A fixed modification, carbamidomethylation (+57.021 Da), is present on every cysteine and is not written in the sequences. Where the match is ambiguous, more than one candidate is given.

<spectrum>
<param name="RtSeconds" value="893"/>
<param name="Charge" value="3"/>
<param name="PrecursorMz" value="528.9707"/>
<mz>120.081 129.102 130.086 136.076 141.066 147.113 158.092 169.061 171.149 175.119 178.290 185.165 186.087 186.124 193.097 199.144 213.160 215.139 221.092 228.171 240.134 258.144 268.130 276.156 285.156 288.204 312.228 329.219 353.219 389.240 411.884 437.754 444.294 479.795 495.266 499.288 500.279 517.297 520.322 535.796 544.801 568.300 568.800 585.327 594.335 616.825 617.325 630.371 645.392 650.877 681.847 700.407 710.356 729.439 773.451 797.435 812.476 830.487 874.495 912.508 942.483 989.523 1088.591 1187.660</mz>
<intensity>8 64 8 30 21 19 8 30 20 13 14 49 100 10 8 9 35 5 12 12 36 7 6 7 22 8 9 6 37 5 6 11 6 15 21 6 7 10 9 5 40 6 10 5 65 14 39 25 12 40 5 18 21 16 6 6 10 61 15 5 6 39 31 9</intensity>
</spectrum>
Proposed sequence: ANVIVVDTQKQLEK
Conf.: 99%
Modified residues: none; Elemental formula: C69H121N19O23; Monoisotopic mass: 1583.8883 Da; Error: +1.3 ppm; Explained intensity: 60%; Cleavages seen: 12 of 13; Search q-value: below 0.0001; Protein match: Long-chain-fatty-acid--CoA ligase ACSBG1 (Acsbg1, Q99PU5); Protein positions: 202-215
Fragment assignments:
- 129.102: y1-H2O
- 130.086: y1-NH3
- 147.113: y1
- 158.092: a2
- 169.061: b2-NH3
- 171.149: internal VV-CO
- 185.165: internal VI-CO
- 186.087: b2
- 199.144: internal VV
- 213.160: internal VI
- 258.144: y2-H2O
- 268.130: b3-NH3
- 276.156: y2
- 285.156: b3
- 312.228: internal VIV
- 389.240: y3
- 437.754: y7^2+
- 495.266: y8^2+
- 499.288: y4-H2O
- 517.297: y4
- 535.796: y9-H2O^2+
- 544.801: y9^2+
- 585.327: y10-H2O^2+
- 594.335: y10^2+
- 645.392: y5
- 650.877: y11^2+
- 700.407: y12^2+
- 773.451: y6
- 874.495: y7
- 989.523: y8
- 1088.591: y9
- 1187.660: y10

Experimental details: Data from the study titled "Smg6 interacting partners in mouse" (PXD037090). Sample: Mus musculus. The digestion used trypsin. Run on LTQ Orbitrap Elite, fragmented with HCD.